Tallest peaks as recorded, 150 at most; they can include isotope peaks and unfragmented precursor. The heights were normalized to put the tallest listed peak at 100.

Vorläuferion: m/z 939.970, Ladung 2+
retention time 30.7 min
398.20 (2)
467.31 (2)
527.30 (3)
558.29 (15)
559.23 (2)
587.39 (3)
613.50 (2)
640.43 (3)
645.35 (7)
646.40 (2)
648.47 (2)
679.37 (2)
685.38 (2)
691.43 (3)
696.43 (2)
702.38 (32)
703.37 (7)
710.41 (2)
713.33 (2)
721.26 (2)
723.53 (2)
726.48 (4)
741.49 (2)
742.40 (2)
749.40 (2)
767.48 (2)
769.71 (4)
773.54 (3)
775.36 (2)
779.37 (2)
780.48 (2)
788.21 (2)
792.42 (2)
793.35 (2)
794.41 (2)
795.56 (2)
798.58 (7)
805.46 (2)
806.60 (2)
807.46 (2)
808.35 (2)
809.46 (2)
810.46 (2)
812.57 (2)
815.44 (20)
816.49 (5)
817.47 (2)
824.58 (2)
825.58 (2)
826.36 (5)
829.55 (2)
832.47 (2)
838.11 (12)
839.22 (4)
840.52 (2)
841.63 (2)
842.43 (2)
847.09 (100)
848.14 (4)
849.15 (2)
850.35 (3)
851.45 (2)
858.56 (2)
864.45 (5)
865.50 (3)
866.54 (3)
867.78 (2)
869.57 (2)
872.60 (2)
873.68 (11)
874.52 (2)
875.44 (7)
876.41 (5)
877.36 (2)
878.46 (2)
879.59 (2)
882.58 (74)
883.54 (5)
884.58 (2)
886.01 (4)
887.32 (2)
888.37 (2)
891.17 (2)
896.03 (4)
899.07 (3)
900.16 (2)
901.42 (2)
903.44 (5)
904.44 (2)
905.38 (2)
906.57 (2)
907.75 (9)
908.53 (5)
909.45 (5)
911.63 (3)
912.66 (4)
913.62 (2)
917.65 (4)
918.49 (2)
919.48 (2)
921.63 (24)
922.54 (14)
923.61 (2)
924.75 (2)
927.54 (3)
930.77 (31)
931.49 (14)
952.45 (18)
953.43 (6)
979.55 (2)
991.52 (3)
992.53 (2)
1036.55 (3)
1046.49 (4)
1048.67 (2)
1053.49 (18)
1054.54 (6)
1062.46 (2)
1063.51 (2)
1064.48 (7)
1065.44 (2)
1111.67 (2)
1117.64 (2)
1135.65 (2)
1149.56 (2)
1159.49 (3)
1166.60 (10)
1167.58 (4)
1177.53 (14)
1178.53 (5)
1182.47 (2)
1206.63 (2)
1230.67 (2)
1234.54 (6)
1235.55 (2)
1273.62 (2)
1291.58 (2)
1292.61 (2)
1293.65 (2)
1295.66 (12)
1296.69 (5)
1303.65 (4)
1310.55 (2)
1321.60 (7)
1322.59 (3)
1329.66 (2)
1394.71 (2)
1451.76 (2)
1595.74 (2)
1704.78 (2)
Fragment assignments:
- 558.29: y5
- 645.35: y6 +S
- 702.38: y7 +G
- 815.44: y8 +L
- 952.45: y9 +H
- 1053.49: y10 +T
- 527.30: y10(2+)
- 1166.60: y11 +L
- 1295.66: y12 +E
- 1451.76: y14 +GV
- 1595.74: y16 +GS
- 713.33: b7
- 826.36: b8 +L
- 927.54: b9 +T
- 1064.48: b10 +H
- 1177.53: b11 +L
- 1234.54: b12 +G
- 1321.60: b13 +S
- 1704.78: b17
- 882.58: y17-18(2+)
- 467.31: b5-18
- 808.35: b8-18
- 1046.49: b10-18
- 1159.49: b11-18
- 1303.65: b13-18
- 930.77: precursor-18(2+)
- 559.23: y5 iso1
- 646.40: y6 iso1
- 703.37: y7 iso1
- 816.49: y8 iso1
- 953.43: y9 iso1
- 1054.54: y10 iso1
- 1065.44: b10 iso1
- 1167.58: y11 iso1
- 1178.53: b11 iso1
- 1235.55: b12 iso1
- 1296.69: y12 iso1
- 1322.59: b13 iso1
Call: PWGSGVELTHLGSPSAQR
Assignment confidence: 0.90
Calculated monoisotopic mass: 1877.9384 Da
Matched intensity: 45%
Backbone bonds with an ion: 11 of 17
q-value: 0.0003
Measured neutral mass: 1877.925 Da
Specificity: one end was not made by the enzyme
Order not shown by the fragments: P1-W2, G3-S4, G5-V6, P14-Q17

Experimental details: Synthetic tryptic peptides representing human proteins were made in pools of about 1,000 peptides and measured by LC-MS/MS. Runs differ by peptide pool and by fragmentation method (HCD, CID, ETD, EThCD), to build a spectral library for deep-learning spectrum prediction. Experimental condition: run type: standard; material: synthetic tryptic peptide pool. Spectra from Orbitrap Fusion ETD, fragmentation method CID. MS2 resolution: low (0.5 m/z tolerance). Origin: chemical peptide synthesis.